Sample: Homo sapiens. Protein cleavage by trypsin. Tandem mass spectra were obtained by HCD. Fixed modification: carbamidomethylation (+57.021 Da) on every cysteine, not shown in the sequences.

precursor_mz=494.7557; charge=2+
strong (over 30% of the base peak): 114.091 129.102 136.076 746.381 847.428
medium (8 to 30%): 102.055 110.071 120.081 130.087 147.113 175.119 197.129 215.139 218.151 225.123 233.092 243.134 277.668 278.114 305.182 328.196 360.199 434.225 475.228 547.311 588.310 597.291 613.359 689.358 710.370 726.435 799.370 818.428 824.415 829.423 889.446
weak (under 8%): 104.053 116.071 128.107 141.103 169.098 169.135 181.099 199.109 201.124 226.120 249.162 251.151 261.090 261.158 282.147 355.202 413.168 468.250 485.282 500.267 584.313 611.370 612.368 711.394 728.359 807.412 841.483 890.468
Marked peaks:
114.091 → a1
175.119 → y1
215.139 → a2
225.123 → b2-H2O
243.134 → b2
282.147 → b3-H2O
360.199 → y3
475.228 → y4
588.310 → y5
689.358 → y6
746.381 → y7
829.423 → y8-H2O
847.428 → y8
First choice: [Acetyl]-VTGTLDANR
Estimated confidence: confident
Calculated monoisotopic mass: 987.4985 Da
Precursor mass error: -1.7 ppm
Matched intensity: 42%
Backbone bonds with an ion: 7 of 8
Protein's organism: Homo sapiens